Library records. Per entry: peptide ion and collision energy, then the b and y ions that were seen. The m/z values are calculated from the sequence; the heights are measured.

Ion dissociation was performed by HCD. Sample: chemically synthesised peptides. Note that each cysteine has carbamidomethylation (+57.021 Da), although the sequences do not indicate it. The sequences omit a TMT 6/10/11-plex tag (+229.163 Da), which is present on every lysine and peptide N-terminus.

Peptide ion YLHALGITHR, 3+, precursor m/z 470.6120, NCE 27
175.12 <11> "y1"
207.12 <1> "y3++"
292.17 <3> "y5++"
312.18 <3> "y2"
322.19 <100> "b3++"
348.71 <5> "y6++"
357.71 <74> "b4++"
384.23 <9> "y7++"
393.23 <3> "b1"
413.23 <11> "y3"
414.25 <13> "b5++"
442.76 <20> "b6++"
452.76 <3> "y8++"
499.31 <2> "b7++"
506.32 <28> "b2"
526.31 <8> "y4"
549.83 <1> "b8++"
583.33 <57> "y5"
643.38 <11> "b3"
696.42 <36> "y6"
714.41 <5> "b4"
767.45 <20> "y7"

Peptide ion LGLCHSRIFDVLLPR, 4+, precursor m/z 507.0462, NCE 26
272.17 <45> "y2"
385.26 <55> "y3"
400.28 <9> "b2"
451.60 <9> "y11+++"
476.93 <100> "b10+++"
498.34 <55> "y4"
509.95 <27> "b11+++"
513.36 <27> "b3"
597.41 <18> "y5"
608.36 <36> "y10++"
673.39 <18> "b4"
676.89 <45> "y11++"
714.88 <73> "b10++"
764.42 <73> "b11++"
820.96 <27> "b12++"

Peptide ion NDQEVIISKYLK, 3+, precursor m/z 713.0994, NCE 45
344.21 <23> "b1"
376.28 <56> "y1"
459.24 <80> "b2"
489.36 <27> "y2"
548.86 <4> "y5++"
587.30 <36> "b3"
605.40 <5> "y6++"
652.42 <28> "y3"
716.34 <100> "b4"
743.44 <3> "b9++"
815.41 <64> "b5"
928.49 <45> "b6"
1041.58 <18> "b7"
1096.71 <10> "y5"
1128.61 <7> "b8"
1209.80 <10> "y6"
1322.88 <4> "y7"

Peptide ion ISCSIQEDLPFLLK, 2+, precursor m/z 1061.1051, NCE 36
343.25 <41> "b1"
376.28 <75> "y1"
430.29 <16> "b2"
489.36 <39> "y2"
590.32 <17> "b3"
602.44 <23> "y3"
677.35 <29> "b4"
749.51 <4> "y4"
790.43 <33> "b5"
846.57 <84> "y5"
918.49 <24> "b6"
959.65 <55> "y6"
1047.53 <19> "b7"
1074.68 <17> "y7"
1162.56 <100> "b8"
1203.72 <16> "y8"
1275.65 <63> "b9"
1331.78 <21> "y9"
1372.70 <4> "b10"
1444.86 <8> "y10"
1519.77 <9> "b11"
1531.89 <6> "y11"
1632.85 <10> "b12"
1691.92 <4> "y12"
1745.93 <5> "b13"
1778.96 <8> "y13"

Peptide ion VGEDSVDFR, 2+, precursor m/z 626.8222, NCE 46
175.12 <43> "y1"
322.19 <100> "y2"
329.24 <10> "b1"
386.26 <6> "b2"
437.21 <2> "y3"
515.30 <8> "b3"
623.31 <9> "y5"
630.33 <31> "b4"
717.36 <12> "b5"
738.34 <2> "y6"
816.43 <1> "b6"
924.41 <1> "y8"
931.46 <4> "b7"

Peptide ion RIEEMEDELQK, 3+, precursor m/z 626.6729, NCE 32
193.64 <3> "b1++"
252.67 <6> "y2++"
309.21 <5> "y3++"
314.70 <10> "b3++"
376.28 <53> "y1"
379.22 <19> "b4++"
386.27 <2> "b1"
431.25 <2> "y5++"
444.74 <8> "b5++"
495.77 <6> "y6++"
504.33 <67> "y2"
509.27 <18> "b6++"
566.78 <100> "b7++"
617.42 <32> "y3"
628.40 <2> "b3"
631.30 <60> "b8++"
687.84 <19> "b9++"
746.46 <28> "y4"
751.87 <11> "b10++"
757.44 <4> "b4"
888.48 <3> "b5"
990.53 <5> "y6"
1017.52 <4> "b6"
1121.57 <3> "y7"
1132.55 <13> "b7"
1250.61 <2> "y8"
1261.59 <13> "b8"
1374.68 <3> "b9"

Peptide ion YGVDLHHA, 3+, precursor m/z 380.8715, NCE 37
182.59 <2> "y3++"
227.11 <54> "y2"
239.13 <3> "y4++"
364.17 <17> "y3"
393.23 <46> "b1"
450.26 <100> "b2"
477.26 <2> "y4"
549.32 <9> "b3"
592.28 <4> "y5"
664.35 <16> "b4"
777.43 <1> "b5"

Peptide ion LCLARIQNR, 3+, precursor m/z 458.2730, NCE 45
175.12 <63> "y1"
289.16 <15> "y2"
343.25 <72> "b1"
343.71 <1> "y5++"
379.23 <2> "y6++"
417.22 <28> "y3"
422.26 <20> "b5++"
435.77 <3> "y7++"
478.80 <2> "b6++"
503.28 <100> "b2"
515.78 <7> "y8++"
530.30 <37> "y4"
542.83 <2> "b7++"
599.85 <2> "b8++"
616.37 <29> "b3"
686.41 <5> "y5"
687.41 <15> "b4"

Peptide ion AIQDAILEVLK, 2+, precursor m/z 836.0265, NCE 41
301.21 <100> "b1"
376.28 <66> "y1"
414.29 <47> "b2"
489.36 <43> "y2"
542.35 <21> "b3"
588.43 <27> "y3"
657.38 <94> "b4"
717.47 <18> "y4"
728.41 <62> "b5"
830.55 <20> "y5"
841.50 <38> "b6"
943.64 <5> "y6"
954.58 <18> "b7"
1014.68 <9> "y7"
1083.62 <24> "b8"
1129.70 <4> "y8"
1182.69 <7> "b9"
1257.76 <3> "y9"
1295.78 <2> "b10"
1370.85 <1> "y10"

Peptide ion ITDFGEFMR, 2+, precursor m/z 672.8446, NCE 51
175.12 <76> "y1"
306.16 <11> "y2"
343.25 <31> "b1"
444.30 <12> "b2"
453.23 <18> "y3"
559.33 <100> "b3"
582.27 <1> "y4"
639.29 <5> "y5"
706.40 <16> "b4"
763.42 <22> "b5"
786.36 <19> "y6"
892.46 <5> "b6"
901.39 <2> "y7"

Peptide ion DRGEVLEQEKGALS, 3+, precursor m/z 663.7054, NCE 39
106.05 <5> "y1"
219.13 <13> "y2"
251.15 <15> "b2++"
279.66 <9> "b3++"
344.18 <100> "b4++"
345.20 <29> "b1"
393.72 <40> "b5++"
450.26 <38> "b6++"
501.30 <24> "b2"
514.78 <83> "b7++"
558.32 <16> "b3"
578.81 <42> "b8++"
643.33 <37> "b9++"
687.36 <29> "b4"
704.45 <26> "y5"
744.91 <3> "y12++"
786.43 <20> "b5"
821.96 <8> "b10++"
822.96 <5> "y13++"
833.49 <19> "y6"
850.47 <23> "b11++"
885.99 <12> "b12++"
899.51 <16> "b6"
961.55 <9> "y7"
1028.56 <21> "b7"
1090.59 <7> "y8"
1156.62 <5> "b8"
1285.66 <9> "b9"

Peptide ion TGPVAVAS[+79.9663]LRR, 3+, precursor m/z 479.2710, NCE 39
175.12 <49> "y1"
222.66 <6> "y3++"
331.22 <8> "y2"
388.24 <100> "b2"
485.29 <4> "b3"
584.36 <76> "b4"
655.40 <41> "b5"
754.47 <11> "b6"

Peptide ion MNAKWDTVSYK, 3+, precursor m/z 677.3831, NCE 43
159.09 <11> "imm. W"
361.21 <48> "b1"
376.28 <90> "y1"
452.28 <22> "b4++"
471.26 <4> "y6++"
475.25 <54> "b2"
539.34 <37> "y2"
545.32 <11> "b5++"
546.29 <31> "b3"
602.83 <100> "b6++"
626.37 <68> "y3"
653.35 <23> "b7++"
702.89 <5> "b8++"
725.44 <15> "y4"
742.93 <2> "y8++"
778.45 <3> "y9++"
826.49 <33> "y5"
835.47 <4> "y10++"
903.55 <7> "b4"
941.51 <14> "y6"
1127.59 <9> "y7"
1204.65 <5> "b6"

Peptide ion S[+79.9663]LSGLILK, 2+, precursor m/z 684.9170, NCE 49
376.28 <100> "y1"
397.17 <19> "b1"
430.29 <15> "y6++"
489.36 <64> "y2"
602.44 <27> "y3"
654.31 <2> "b4"
715.53 <4> "y4"
767.39 <3> "b5"
772.55 <11> "y5"
859.58 <8> "y6"